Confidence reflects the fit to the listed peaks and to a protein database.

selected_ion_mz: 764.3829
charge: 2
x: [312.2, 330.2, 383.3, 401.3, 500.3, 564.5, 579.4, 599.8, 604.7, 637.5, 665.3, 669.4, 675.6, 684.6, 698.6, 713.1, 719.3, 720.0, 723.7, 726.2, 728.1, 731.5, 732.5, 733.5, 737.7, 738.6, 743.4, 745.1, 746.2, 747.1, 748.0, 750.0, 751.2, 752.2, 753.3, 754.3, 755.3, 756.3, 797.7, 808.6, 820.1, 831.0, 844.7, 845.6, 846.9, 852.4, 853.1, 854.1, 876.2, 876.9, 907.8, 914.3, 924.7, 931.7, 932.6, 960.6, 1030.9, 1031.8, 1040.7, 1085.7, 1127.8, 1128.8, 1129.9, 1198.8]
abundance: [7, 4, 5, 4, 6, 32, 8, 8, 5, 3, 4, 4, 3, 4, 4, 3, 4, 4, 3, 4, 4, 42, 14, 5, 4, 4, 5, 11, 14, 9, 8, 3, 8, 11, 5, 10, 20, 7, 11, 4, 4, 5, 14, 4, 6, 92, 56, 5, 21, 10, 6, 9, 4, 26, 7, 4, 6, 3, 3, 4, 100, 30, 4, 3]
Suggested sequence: EQ[+0.9840]AAPVSLPEETGAK
P(correct): 0.65
Lower-ranked matches: -
Ion assignments: 383.3 b4-18, 401.3 b4, 564.5 y11^2, 579.4 b6-18, 684.6 b7, 731.5 y7, 732.5 y7+i, 797.7 b8, 844.7 y8, 845.6 y8+i, 931.7 y9, 932.6 y9+i, 1127.8 y11, 1128.8 y11+i, 1198.8 y12

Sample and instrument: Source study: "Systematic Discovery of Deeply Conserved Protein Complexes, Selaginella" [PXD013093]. Organism of origin: Selaginella moellendorffii. Co-fractionation mass spectrometry of a native protein extract from the spike moss Selaginella moellendorffii to discover conserved protein complexes. One extract from green tissue was separated by size exclusion chromatography and by a triple-column ion exchange series, and each fraction was analysed by LC-MS/MS. Protease: trypsin. Analysis was carried out on Orbitrap Fusion Lumos. Low-resolution MS/MS; allow 0.5 m/z on fragment masses.